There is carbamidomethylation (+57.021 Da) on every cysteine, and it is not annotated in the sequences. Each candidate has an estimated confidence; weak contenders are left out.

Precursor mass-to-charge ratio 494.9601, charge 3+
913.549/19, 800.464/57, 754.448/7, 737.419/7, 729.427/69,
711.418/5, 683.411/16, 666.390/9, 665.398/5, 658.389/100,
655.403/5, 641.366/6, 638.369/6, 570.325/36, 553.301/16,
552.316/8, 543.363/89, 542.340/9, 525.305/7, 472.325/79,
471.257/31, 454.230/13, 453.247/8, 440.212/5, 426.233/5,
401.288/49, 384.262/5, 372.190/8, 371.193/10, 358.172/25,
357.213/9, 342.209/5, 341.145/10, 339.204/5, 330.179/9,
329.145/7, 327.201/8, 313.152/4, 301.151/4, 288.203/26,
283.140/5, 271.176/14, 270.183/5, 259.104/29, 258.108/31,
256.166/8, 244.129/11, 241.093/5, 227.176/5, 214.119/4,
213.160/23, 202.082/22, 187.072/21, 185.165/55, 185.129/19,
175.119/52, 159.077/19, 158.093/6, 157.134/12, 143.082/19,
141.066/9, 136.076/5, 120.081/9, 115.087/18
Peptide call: LVNSGVLAADAALLR, probability 0.99
Formula: C65H115N19O20 | Monoisotopic mass: 1481.8566 Da | Precursor error: +1.3 ppm | Intensity explained: 92% | Bond coverage: 12 of 14 | Source protein: Bifunctional protein GlmU (glmU, A1AZN6) | Protein's organism: Paracoccus denitrificans | Order not fixed by the main ion series: L1-V2, S4-G5
Fragment annotation: 175.119 -> y1; 288.203 -> y2; 401.288 -> y3; 472.325 -> y4; 543.363 -> y5; 658.389 -> y6; 729.427 -> y7; 800.464 -> y8; 913.549 -> y9; 213.160 -> b2; 327.201 -> b3; 471.257 -> b5; 570.325 -> b6; 683.411 -> b7; 754.448 -> b8; 158.093 -> y1-NH3; 271.176 -> y2-NH3; 384.262 -> y3-NH3; 641.366 -> y6-NH3; 711.418 -> y7-H2O; 453.247 -> b5-H2O; 454.230 -> b5-NH3; 552.316 -> b6-H2O; 553.301 -> b6-NH3; 665.398 -> b7-H2O; 666.390 -> b7-NH3; 737.419 -> b8-NH3; 185.165 -> a2; 115.087 -> int AA-CO; 143.082 -> int AA; 157.134 -> int LA-CO; 159.077 -> int AD-CO; 185.129 -> int LA; 187.072 -> int AD; 202.082 -> int NS; 214.119 -> int VN; 227.176 -> int LL; 241.093 -> int NSG-H2O; 244.129 -> int SGV; 256.166 -> int LAA; 258.108 -> int AAD; 259.104 -> int NSG; 270.183 -> int GVL; 283.140 -> int VNS-H2O; 301.151 -> int VNS; 329.145 -> int AADA; 357.213 -> int SGVL; 358.172 -> int VNSG; 371.193 -> int LAAD

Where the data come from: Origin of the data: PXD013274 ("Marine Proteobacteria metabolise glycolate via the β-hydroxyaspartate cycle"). The sample derives from Paracoccus denitrificans PD1222. Proteins were proteolysed with trypsin. The spectra were recorded on Q Exactive.